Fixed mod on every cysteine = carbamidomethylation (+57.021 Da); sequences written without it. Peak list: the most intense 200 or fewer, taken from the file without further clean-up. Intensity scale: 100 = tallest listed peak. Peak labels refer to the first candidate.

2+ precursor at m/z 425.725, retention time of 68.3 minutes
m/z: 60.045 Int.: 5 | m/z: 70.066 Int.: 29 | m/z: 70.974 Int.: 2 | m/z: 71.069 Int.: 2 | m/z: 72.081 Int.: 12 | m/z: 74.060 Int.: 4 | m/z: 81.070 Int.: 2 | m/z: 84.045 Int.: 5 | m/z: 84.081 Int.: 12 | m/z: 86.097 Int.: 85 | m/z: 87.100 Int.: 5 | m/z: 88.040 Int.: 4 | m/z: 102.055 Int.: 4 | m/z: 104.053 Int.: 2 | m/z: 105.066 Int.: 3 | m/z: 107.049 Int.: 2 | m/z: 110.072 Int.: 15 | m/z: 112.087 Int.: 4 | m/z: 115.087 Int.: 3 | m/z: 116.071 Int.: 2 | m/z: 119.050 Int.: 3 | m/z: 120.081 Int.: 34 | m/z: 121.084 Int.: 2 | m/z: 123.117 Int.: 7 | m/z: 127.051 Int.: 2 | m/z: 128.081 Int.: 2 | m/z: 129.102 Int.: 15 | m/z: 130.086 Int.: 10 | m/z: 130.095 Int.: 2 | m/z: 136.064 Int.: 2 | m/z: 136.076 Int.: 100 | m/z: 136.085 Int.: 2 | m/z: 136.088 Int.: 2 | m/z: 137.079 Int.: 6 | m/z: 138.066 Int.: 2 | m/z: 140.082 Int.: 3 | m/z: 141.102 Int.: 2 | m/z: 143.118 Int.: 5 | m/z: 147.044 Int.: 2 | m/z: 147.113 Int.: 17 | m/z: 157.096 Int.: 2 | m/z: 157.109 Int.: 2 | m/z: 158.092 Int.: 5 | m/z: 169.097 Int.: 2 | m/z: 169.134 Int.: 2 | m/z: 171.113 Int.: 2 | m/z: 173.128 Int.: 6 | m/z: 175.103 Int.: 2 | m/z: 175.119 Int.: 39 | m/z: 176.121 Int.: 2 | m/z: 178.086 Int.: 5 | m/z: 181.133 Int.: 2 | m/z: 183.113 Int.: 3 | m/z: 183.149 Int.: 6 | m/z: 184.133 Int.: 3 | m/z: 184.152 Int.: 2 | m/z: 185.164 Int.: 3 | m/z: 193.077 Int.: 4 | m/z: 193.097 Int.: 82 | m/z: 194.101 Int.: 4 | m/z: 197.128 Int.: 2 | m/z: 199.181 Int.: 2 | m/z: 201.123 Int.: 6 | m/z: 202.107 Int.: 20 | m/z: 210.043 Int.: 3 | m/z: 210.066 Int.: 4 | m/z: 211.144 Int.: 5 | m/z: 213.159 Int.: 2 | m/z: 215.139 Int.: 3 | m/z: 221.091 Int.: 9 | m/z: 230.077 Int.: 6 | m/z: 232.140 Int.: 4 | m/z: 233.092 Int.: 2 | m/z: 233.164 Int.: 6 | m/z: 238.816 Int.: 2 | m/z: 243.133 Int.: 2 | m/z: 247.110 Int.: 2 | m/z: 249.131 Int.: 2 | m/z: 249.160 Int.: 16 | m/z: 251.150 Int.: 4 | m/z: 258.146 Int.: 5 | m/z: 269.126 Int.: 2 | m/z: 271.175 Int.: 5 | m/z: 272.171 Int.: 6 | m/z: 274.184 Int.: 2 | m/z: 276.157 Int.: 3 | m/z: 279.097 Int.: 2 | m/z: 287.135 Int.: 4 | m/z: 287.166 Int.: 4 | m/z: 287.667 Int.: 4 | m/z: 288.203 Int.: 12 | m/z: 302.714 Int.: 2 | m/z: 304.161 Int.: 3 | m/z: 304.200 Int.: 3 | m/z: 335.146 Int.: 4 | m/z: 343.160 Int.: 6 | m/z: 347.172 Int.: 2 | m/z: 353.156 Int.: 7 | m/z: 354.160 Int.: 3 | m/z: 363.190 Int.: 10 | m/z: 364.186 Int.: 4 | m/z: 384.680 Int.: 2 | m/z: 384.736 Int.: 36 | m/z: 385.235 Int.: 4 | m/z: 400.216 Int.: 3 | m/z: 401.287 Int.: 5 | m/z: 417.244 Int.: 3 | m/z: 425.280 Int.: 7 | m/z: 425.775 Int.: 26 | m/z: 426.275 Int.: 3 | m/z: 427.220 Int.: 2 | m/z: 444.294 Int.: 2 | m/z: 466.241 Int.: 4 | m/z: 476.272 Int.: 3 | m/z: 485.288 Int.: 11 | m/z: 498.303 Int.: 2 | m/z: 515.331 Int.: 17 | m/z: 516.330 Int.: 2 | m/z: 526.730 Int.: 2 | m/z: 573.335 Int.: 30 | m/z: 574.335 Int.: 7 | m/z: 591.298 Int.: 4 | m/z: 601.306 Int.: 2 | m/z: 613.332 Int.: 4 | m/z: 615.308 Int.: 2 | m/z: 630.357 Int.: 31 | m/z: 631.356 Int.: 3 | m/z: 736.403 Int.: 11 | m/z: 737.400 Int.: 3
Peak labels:
175.119,y1
288.203,y2
401.287,y3
515.331,y4
630.357,y5
221.091,b2
157.109,y1-H2O
158.092,y1-NH3
271.175,y2-NH3
498.303,y4-NH3
613.332,y5-NH3
193.097,a2
230.077,internal DN
279.097,internal YD
343.160,internal DNL
86.097,imm(L/I)
88.040,imm(D)
112.087,imm(R-NH3)
136.076,imm(Y)
87.100,imm(L/I) M+1
137.079,imm(Y) M+1
176.121,y1 M+1
194.101,a2 M+1
516.330,y4 M+1
631.356,y5 M+1
First choice: GYDNLLR, probability 98%
Chemical formula: C37H59N11O12 | Matched intensity: 43% | Bonds covered: 5 of 6 | Organism: Caenorhabditis elegans | Stretches of unproven order: G1-Y2

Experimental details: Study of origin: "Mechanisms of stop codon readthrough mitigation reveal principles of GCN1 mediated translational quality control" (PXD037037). Organisms in this study: Caenorhabditis elegans and Homo sapiens. Proteolysis was carried out with trypsin. Spectra from Q Exactive HF, fragmentation method HCD.